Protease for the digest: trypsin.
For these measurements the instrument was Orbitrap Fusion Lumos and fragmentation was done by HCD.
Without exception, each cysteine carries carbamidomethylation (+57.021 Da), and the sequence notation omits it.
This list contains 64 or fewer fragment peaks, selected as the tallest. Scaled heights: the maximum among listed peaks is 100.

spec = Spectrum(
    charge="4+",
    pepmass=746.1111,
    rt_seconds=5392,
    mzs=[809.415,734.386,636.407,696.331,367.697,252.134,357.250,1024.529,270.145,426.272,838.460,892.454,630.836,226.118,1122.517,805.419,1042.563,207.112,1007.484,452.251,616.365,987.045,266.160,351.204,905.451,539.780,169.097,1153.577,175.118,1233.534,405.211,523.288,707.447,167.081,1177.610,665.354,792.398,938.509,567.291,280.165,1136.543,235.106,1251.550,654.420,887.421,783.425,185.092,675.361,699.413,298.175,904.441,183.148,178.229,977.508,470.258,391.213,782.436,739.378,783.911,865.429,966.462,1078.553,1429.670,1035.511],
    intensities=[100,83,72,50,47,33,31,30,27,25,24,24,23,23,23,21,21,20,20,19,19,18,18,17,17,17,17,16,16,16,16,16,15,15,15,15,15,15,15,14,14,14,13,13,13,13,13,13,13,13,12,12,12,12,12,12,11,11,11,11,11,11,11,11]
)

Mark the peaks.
[(169.10, "int PA"), (207.11, "int FS-CO"), (235.11, "int FS"), (252.13, "int PAT-H2O"), (266.16, "b2"), (270.15, "int PAT"), (357.25, "y3"), (367.70, "y6++"), (405.21, "b7++"), (426.27, "y4-H3PO4"), (470.26, "int PATVT"), (539.78, "b10++"), (567.29, "b5"), (630.84, "b12-H2O++"), (636.41, "y6-H3PO4"), (675.36, "b13++"), (696.33, "b6"), (707.45, "y7-H3PO4"), (734.39, "y6"), (805.42, "y7"), (809.42, "b7"), (892.45, "y8"), (977.51, "b9"), (1007.48, "y9"), (1024.53, "y10-H3PO4"), (1078.55, "b10"), (1122.52, "y10"), (1153.58, "y11-H3PO4"), (1233.53, "y11-H2O"), (1251.55, "y11")]

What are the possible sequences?
  HKSDVEIPATVTAFSFEDDSAPLS[+79.9663]PLK | confident

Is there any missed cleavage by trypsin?
The count is 1, after K2.

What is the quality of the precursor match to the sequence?
Calculated m/z: 746.1100; error: +1.5 ppm.

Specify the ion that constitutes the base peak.
Assignment for m/z 809.415: b7, i.e. the first 7 residues (HKSDVEI), charge 1+.